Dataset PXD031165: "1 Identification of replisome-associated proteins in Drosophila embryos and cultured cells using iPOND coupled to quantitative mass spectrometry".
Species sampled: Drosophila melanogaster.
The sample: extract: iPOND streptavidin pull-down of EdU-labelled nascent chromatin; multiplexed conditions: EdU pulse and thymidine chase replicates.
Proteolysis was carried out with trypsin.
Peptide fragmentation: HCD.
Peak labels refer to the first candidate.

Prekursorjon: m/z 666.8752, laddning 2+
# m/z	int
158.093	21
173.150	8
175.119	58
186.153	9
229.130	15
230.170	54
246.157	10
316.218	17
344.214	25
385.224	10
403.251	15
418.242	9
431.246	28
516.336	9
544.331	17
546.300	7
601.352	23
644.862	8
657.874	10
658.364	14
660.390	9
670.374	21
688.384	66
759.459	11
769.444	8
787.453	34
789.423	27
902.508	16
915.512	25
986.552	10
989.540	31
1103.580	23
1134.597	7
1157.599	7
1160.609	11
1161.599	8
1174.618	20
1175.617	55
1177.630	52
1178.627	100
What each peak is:
- 175.12: y1+
- 246.16: y2+
- 418.24: y4+
- 546.30: y5+
- 789.42: y8+
- 902.51: y9+
- 989.54: y10+
- 344.21: b1+
- 431.25: b2+
- 544.33: b3+
- 601.35: b4+
- 688.38: b5+
- 787.45: b6+
- 915.51: b7+
- 986.55: b8+
- 158.09: y1-NH3+
- 229.13: y2-NH3+
- 670.37: b5-H2O+
- 769.44: b6-H2O+
- 316.22: a1+
- 403.25: a2+
- 516.34: a3+
- 660.39: a5+
- 759.46: a6+
- 657.87: parent-H2O++
- 658.36: parent-NH3++
- 230.17: tag ion
Suggested sequence: [TMT6plex]-NSLGSVQATAR
Estimated probability: 99%
Error: -0.1 ppm
Intensity explained: 65%
Cleavages seen: 10 of 10
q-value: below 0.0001
Neutral mass: 1331.736 Da
Stretches of unproven order: none